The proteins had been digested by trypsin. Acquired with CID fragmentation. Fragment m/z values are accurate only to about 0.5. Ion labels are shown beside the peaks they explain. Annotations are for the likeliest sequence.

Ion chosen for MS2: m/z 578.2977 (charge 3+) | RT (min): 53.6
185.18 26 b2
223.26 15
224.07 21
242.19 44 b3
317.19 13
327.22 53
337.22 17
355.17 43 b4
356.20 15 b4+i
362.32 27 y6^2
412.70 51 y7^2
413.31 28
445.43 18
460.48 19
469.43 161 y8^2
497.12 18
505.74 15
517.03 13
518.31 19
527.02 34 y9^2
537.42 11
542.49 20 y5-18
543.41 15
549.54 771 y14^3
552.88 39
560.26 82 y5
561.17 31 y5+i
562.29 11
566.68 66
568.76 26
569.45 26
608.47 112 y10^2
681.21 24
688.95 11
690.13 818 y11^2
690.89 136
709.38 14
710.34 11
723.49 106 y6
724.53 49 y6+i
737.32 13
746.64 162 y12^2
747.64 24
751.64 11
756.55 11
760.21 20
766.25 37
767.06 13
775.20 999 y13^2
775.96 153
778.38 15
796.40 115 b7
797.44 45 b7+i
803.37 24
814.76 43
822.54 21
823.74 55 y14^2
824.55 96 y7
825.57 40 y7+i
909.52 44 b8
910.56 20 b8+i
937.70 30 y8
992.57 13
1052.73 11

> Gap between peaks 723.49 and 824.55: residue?
Delta = 101.06; match: threonine (T) (residue mass 101.05).

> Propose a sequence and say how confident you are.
{"SPGIYYDITYDKLGK": "99%"}